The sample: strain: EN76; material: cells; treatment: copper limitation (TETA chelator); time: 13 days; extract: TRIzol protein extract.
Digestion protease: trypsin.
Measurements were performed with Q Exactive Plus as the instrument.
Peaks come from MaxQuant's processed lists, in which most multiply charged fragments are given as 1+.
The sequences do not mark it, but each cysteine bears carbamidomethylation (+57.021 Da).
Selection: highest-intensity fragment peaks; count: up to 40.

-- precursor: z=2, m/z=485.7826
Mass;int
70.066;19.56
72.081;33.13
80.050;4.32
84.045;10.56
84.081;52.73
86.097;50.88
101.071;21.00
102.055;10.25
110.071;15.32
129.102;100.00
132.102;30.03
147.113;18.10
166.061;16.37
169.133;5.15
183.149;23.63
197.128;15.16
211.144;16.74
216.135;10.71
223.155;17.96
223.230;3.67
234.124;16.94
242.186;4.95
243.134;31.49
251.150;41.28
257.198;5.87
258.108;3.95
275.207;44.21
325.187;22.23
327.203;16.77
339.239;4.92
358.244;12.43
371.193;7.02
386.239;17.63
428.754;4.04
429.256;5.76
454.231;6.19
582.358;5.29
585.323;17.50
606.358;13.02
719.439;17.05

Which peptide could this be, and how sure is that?
* SKGIPVQEL: 99%

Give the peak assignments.
P immonium (70.066) | V immonium (72.081) | E-H2O immonium (84.045) | K-NH3 immonium (84.081) | L/I immonium (86.097) | Q immonium (101.071) | E immonium (102.055) | y1 (132.102) | b2 (216.135) | y2-H2O (243.134) | PVQ internal (325.187) | a4 (358.244) | y3-H2O (371.193) | b4 (386.239) | PVQE internal (454.231) | b6 (582.358) | y5 (585.323)